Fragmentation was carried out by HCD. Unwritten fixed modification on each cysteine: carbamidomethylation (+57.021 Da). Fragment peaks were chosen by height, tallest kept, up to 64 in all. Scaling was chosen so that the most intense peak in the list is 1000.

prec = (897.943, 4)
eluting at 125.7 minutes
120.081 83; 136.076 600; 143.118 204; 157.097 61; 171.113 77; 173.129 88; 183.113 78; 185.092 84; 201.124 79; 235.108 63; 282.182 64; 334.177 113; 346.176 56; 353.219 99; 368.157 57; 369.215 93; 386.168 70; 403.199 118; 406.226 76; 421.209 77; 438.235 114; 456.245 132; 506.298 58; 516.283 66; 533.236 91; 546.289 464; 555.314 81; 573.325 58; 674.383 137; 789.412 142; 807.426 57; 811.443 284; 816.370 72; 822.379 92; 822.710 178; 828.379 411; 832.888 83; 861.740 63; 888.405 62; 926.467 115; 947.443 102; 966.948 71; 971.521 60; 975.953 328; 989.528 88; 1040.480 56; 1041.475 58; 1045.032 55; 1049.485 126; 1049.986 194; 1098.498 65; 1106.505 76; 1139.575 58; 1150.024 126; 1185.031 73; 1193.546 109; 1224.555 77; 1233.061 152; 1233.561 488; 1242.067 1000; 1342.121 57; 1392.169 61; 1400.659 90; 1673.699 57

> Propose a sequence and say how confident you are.
GLYSLSSVVTVPSSNFGTQTYTCNVDHKPSNTK, secure

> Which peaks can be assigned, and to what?
- 120.081: imm F
- 136.076: imm Y
- 143.118: a2
- 157.097: PS-CO internal
- 171.113: b2
- 173.129: SL-CO internal
- 183.113: SL-H2O internal
- 185.092: PS internal
- 201.124: SL internal
- 334.177: b3
- 386.168: PSSN internal
- 403.199: b4-H2O
- 406.226: y7^2+
- 421.209: b4
- 516.283: b5-H2O
- 533.236: PSSNF internal
- 546.289: y5
- 674.383: y6
- 789.412: b8-H2O
- 807.426: b8
- 811.443: y7
- 828.379: y22^3+
- 832.888: y14^2+
- 888.405: y15-NH3^2+
- 926.467: y8
- 947.443: y16^2+
- 966.948: y17-H2O^2+
- 975.953: y17^2+
- 989.528: b10-H2O
- 1040.480: y18-H2O^2+
- 1049.485: y18^2+
- 1049.986: y18^2+ 13C
- 1106.505: y19^2+
- 1139.575: y10
- 1150.024: y20^2+
- 1185.031: y21-NH3^2+
- 1193.546: y21^2+
- 1233.061: y22-H2O^2+
- 1233.561: y22-NH3^2+
- 1242.067: y22^2+
- 1342.121: y24^2+
- 1400.659: y12